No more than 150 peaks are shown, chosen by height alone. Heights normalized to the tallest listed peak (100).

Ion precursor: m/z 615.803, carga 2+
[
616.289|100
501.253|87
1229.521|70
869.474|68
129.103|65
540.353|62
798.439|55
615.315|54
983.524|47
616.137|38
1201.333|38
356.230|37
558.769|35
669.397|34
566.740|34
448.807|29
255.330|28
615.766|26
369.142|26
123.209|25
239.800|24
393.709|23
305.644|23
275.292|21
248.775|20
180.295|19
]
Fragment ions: [(356.230, "b3 +KVQ"), (540.353, "b5 +AL"), (669.397, "b6 +E"), (798.439, "b7 +E"), (869.474, "b8 +A"), (983.524, "b9 +N")]
Best match: KVQALEEANND (confidence 99%)
Monoisotopic mass: 1229.5888 Da
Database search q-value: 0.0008
Protein: Keratin, type I cytoskeletal 9 (KRT9, P35527)
Order not fixed by the main ion series: K1-Q3, A4-L5, N10-D11

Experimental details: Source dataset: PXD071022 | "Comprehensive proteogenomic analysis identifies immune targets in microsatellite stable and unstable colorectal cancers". The analysed material came from Homo sapiens. Experimental condition: material: primary tumor tissue (colon); clinical group: colorectal adenocarcinoma; extract: HLA class I peptides (W6/32 immunoprecipitation). The workflow contained no protease digestion step. The mass spectrometer was Orbitrap Ascend.